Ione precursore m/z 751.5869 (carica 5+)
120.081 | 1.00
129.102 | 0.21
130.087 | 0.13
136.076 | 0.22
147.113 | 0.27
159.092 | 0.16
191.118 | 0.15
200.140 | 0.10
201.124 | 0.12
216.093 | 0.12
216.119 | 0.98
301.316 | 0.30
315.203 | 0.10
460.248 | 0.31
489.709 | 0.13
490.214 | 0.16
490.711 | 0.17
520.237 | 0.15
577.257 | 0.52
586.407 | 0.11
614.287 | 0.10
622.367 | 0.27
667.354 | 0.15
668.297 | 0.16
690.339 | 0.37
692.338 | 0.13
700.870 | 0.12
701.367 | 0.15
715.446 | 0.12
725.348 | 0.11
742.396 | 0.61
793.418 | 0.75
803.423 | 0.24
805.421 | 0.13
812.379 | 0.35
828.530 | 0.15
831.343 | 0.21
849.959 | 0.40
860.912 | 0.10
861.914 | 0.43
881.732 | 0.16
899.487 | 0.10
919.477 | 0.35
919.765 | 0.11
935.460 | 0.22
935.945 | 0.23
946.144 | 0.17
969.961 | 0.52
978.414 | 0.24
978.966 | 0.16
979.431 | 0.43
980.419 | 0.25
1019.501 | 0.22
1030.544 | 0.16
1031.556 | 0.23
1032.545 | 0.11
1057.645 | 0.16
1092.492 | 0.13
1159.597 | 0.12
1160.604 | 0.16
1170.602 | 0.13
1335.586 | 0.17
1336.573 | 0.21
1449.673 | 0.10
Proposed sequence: AFYELSQTHRAFGDVFSVIGVREPQPAASEAFVK
Chance of being right: 60%
Could also be: other [40%]
Precursor neutral mass: 3752.898 Da
Interpreted peaks:
120.081 | 1.00 <imm. F>
129.102 | 0.21 <y1-H2O>
130.087 | 0.13 <y1-NH3>
136.076 | 0.22 <imm. Y>
147.113 | 0.27 <y1>
159.092 | 0.16 <n/a>
191.118 | 0.15 <a2>
200.140 | 0.10 <n/a>
201.124 | 0.12 <n/a>
216.093 | 0.12 <n/a>
216.119 | 0.98 <n/a>
301.316 | 0.30 <n/a>
315.203 | 0.10 <n/a>
460.248 | 0.31 <y9^2>
489.709 | 0.13 <n/a>
490.214 | 0.16 <n/a>
490.711 | 0.17 <n/a>
520.237 | 0.15 <n/a>
577.257 | 0.52 <n/a>
586.407 | 0.11 <n/a>
614.287 | 0.10 <n/a>
622.367 | 0.27 <n/a>
667.354 | 0.15 <n/a>
668.297 | 0.16 <n/a>
690.339 | 0.37 <n/a>
692.338 | 0.13 <n/a>
700.870 | 0.12 <n/a>
701.367 | 0.15 <n/a>
715.446 | 0.12 <n/a>
725.348 | 0.11 <n/a>
742.396 | 0.61 <n/a>
793.418 | 0.75 <y15^2>
803.423 | 0.24 <n/a>
805.421 | 0.13 <n/a>
812.379 | 0.35 <b14^2>
828.530 | 0.15 <n/a>
831.343 | 0.21 <n/a>
849.959 | 0.40 <y16^2>
860.912 | 0.10 <n/a>
861.914 | 0.43 <b15^2>
881.732 | 0.16 <n/a>
899.487 | 0.10 <y17^2>
919.477 | 0.35 <y9>
919.765 | 0.11 <n/a>
935.460 | 0.22 <b16^2>
935.945 | 0.23 <n/a>
946.144 | 0.17 <n/a>
969.961 | 0.52 <b17-H2O^2>
978.414 | 0.24 <n/a>
978.966 | 0.16 <b17^2>
979.431 | 0.43 <n/a>
980.419 | 0.25 <n/a>
1019.501 | 0.22 <b18-H2O^2>
1030.544 | 0.16 <n/a>
1031.556 | 0.23 <n/a>
1032.545 | 0.11 <n/a>
1057.645 | 0.16 <n/a>
1092.492 | 0.13 <n/a>
1159.597 | 0.12 <n/a>
1160.604 | 0.16 <n/a>
1170.602 | 0.13 <n/a>
1335.586 | 0.17 <n/a>
1336.573 | 0.21 <n/a>
1449.673 | 0.10 <n/a>
Likely co-fragmented peptide: RDENVCNFLEGGLLIGGSDNK/3 at m/z 750.70, with y5 520.237, y6 577.257, b5 614.287, y7 690.339, y8 803.423, b7 831.343, b8 978.414, y11 1030.544, y12 1159.597

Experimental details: The sample comes from Mus musculus. Sample conditions: strain: C57BL/10J; extract: SDS lysate, MED FASP LysC and trypsin digest. Digestion enzyme: trypsin. Mass spectrometer Q Exactive HF, fragmentation HCD.